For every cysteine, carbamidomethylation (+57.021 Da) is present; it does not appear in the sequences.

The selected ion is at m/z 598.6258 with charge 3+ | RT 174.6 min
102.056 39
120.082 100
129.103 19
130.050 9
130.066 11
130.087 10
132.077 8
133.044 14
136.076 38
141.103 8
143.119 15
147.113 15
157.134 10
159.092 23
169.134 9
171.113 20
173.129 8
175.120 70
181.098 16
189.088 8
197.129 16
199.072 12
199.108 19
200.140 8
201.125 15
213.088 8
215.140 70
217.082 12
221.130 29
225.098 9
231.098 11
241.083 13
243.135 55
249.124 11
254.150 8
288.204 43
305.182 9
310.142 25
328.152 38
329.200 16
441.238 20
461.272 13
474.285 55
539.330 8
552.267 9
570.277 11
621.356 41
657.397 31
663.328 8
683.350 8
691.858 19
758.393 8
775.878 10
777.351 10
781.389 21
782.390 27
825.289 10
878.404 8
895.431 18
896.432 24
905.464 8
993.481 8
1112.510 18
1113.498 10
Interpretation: IEPTELSENCFWLR (very high, 99%)
Theoretical neutral mass: 1792.8454 Da
Precursor error: +5.7 ppm
Backbone bonds with an ion: 9 of 13
From protein: Protein diaphanous homolog 2 (DIAPH2, O60879)
Taxon: Homo sapiens
Order not fixed by the main ion series: I1-E2, P3-T4, L6-E8
Peak annotations: [(102.056, "Imm-E"), (120.082, "Imm-F"), (133.044, "Imm-C(cam)"), (159.092, "Imm-W"), (171.113, "int. PT-CO"), (173.129, "int. LS-CO"), (175.120, "y1"), (181.098, "int. PT-H2O"), (189.088, "int. SE-CO"), (199.072, "int. SE-H2O"), (199.108, "int. PT"), (201.125, "int. LS"), (213.088, "int. TE-H2O"), (215.140, "a2"), (217.082, "int. SE"), (231.098, "int. TE"), (243.135, "b2"), (288.204, "y2"), (310.142, "int. EPT-H2O"), (328.152, "int. EPT"), (441.238, "b4"), (474.285, "y3"), (552.267, "b5-H2O"), (570.277, "b5"), (621.356, "y4"), (781.389, "y5"), (878.404, "y6-NH3"), (895.431, "y6")]

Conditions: The material is from Homo sapiens. Recorded for this sample: material: colorectal tissue, microdissected cells (FFPE); clinical group: adenoma. Digestion enzyme: trypsin. The spectra were recorded with HCD fragmentation.